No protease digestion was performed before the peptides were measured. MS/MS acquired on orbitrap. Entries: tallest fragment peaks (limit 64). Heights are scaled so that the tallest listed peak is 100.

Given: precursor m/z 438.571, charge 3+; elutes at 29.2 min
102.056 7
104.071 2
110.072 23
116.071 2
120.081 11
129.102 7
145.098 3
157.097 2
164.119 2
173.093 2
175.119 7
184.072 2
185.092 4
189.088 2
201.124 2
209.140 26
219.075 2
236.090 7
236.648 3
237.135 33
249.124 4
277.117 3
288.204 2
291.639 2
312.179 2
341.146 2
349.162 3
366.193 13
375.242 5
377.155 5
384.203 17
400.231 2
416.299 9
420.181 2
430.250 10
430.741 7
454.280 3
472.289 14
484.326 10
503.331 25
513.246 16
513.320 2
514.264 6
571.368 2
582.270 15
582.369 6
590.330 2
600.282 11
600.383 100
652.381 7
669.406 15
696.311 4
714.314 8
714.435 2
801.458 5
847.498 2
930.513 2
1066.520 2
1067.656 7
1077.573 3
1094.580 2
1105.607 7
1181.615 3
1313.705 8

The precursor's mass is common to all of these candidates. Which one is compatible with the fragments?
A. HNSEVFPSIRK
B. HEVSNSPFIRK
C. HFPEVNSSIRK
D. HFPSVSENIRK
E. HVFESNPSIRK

Answer: E

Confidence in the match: 0.99
Assigned peaks:
416.299,y3
503.331,y4
600.383,y5
714.435,y6
801.458,y7
930.513,y8
1077.573,y9
237.135,b2
384.203,b3
513.246,b4
600.282,b5
714.314,b6
129.102,y1-H2O
582.369,y5-H2O
366.193,b3-H2O
582.270,b5-H2O
291.639,b5-H2O++
696.311,b6-H2O
209.140,a2
1313.705,p
157.097,int PS-CO
185.092,int PS
201.124,int SI
249.124,int FE-CO
277.117,int FE
454.280,int PSIR
102.056,Imm-E
110.072,Imm-H
120.081,Imm-F